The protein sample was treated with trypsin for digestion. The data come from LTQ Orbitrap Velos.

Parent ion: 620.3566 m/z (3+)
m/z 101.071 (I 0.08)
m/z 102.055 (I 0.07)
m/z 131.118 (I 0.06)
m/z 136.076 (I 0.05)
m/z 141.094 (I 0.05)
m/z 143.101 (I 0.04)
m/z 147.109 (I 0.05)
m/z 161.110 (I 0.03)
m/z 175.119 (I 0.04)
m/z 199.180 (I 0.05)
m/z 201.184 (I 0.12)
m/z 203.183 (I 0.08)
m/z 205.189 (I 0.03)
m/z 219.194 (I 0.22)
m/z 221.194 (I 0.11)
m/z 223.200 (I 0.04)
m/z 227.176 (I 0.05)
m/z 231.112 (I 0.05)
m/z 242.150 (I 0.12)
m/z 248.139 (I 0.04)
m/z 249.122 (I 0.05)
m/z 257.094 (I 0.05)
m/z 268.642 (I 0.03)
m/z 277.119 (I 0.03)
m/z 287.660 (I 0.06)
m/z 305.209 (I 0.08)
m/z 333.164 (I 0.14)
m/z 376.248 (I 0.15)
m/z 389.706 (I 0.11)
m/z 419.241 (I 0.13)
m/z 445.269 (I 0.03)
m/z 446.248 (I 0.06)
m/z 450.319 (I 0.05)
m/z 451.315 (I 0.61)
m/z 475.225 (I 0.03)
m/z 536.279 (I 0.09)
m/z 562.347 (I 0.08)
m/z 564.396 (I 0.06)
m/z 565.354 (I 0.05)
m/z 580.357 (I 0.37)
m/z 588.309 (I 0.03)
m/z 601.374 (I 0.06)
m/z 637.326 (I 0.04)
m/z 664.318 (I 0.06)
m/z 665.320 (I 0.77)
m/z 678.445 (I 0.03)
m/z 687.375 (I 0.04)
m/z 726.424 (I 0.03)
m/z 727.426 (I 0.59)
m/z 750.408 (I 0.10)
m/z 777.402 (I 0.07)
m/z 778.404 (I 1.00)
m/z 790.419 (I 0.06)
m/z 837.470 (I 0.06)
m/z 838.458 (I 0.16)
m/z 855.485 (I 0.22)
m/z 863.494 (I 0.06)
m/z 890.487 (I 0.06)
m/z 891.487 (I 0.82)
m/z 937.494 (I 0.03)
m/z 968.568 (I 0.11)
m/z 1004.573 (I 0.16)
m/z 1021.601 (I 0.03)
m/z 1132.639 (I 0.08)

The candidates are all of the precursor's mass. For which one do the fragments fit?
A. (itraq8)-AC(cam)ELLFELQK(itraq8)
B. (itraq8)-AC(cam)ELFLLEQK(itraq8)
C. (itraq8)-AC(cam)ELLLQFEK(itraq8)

Choice C, (itraq8)-AC(cam)ELLLQFEK(itraq8).

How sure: almost certain, 99%
Assigned peaks:
101.071	Imm-Q
102.055	Imm-E
199.180	LL-CO internal
227.176	LL internal
242.150	LQ internal
249.122	FE-CO internal
277.119	FE internal
305.209	whole tag
376.248	b1
419.241	y4-H2O²⁺
451.315	y1
536.279	b2
562.347	y2-H2O
580.357	y2
637.326	a3
665.320	b3
727.426	y3
750.408	a4
778.404	b4
837.470	y4-H2O
838.458	y4-NH3
855.485	y4
863.494	a5
891.487	b5
968.568	y5
1004.573	b6
1132.639	b7